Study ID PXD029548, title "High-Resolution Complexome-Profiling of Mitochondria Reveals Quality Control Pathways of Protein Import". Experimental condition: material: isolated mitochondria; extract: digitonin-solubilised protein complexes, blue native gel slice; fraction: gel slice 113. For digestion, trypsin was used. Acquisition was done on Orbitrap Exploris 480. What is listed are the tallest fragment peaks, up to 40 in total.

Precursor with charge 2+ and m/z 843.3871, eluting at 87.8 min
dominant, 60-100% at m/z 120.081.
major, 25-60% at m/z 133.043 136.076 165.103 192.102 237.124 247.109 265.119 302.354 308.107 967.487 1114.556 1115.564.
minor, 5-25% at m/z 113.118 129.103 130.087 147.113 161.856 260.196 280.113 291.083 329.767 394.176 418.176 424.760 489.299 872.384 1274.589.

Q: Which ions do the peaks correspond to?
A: 120.081 is immonium F; 129.103 is y1-H2O; 130.087 is y1-NH3; 133.043 is immonium C(cam); 136.076 is immonium Y; 147.113 is y1; 237.124 is a2; 247.109 is b2-H2O; 260.196 is y2; 265.119 is b2; 280.113 is internal FC[Carbamidomethyl]-CO; 308.107 is internal FC[Carbamidomethyl]; 394.176 is b3-H2O; 489.299 is y5; 967.487 is y9; 1114.556 is y10; 1115.564 is y10 iso1; 1274.589 is y11

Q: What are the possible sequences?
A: YTFC[Carbamidomethyl]FSNNYGTALK 0.99

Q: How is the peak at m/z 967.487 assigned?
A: What appears at m/z 967.487 is y9, namely the last 9 residues (SNNYGTALK), charge 1+.

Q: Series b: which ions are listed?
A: b2.